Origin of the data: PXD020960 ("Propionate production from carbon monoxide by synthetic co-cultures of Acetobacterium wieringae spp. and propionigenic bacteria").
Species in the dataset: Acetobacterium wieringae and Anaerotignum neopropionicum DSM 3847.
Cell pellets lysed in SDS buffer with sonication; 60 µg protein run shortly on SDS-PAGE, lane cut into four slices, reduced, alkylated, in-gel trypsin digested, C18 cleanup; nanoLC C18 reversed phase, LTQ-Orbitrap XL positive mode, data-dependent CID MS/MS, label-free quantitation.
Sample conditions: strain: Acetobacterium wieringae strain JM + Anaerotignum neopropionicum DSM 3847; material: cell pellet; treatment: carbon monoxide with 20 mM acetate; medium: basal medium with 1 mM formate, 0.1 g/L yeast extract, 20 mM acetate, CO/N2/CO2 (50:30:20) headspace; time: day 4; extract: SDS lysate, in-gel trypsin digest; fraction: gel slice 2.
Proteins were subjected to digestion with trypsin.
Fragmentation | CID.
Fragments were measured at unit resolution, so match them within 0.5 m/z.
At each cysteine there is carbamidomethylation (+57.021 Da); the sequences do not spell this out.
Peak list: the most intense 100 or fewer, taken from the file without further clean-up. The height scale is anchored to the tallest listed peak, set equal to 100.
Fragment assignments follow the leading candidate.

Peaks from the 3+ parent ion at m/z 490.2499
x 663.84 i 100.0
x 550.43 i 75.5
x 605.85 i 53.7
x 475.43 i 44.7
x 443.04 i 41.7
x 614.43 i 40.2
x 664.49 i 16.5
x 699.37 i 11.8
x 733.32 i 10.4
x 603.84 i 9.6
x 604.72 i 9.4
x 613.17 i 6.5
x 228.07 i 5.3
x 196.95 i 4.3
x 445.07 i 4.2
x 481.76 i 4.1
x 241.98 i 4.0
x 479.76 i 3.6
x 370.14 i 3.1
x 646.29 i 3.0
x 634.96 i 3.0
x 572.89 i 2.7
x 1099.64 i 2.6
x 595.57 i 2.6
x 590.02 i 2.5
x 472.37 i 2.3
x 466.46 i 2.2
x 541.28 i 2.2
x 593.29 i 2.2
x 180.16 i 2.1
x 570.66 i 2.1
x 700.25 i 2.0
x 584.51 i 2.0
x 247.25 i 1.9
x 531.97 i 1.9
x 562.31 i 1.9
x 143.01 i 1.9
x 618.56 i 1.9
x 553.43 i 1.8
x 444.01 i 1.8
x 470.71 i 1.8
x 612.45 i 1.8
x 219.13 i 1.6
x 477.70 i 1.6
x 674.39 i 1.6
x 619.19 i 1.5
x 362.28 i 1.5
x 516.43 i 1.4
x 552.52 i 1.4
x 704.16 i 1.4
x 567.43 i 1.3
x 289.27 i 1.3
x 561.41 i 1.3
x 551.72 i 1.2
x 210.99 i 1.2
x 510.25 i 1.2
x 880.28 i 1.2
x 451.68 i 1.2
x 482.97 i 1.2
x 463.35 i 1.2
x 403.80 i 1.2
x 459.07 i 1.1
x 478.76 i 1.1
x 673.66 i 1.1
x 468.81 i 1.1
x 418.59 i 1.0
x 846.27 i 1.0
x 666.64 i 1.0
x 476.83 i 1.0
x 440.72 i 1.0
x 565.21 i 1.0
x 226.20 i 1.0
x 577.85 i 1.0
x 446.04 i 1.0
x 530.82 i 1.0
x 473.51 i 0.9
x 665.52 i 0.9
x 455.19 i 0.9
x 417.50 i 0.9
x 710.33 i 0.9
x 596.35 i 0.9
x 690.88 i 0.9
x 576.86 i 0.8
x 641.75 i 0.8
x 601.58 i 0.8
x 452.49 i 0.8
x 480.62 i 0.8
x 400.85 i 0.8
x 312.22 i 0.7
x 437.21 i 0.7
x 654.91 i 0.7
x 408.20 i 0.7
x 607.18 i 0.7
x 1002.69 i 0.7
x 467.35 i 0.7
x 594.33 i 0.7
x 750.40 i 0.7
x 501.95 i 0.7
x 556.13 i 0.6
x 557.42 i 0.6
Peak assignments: y9 at 1099.64, y9^2+ at 550.43, y10^2+ +Q at 614.43, y11^2+ +V at 663.84, y11^3+ at 443.04, y12^2+ +A at 699.37, b3 +AAV at 241.98, b4 +Q at 370.14, y9-H2O^2+ at 541.28
Peptide call: AAVQPTYDKYGQK
Probability correct: 90%
Modified residues: none
Bonds covered: 4 of 12
Species: Anaerotignum neopropionicum
Precursor neutral mass: 1467.728 Da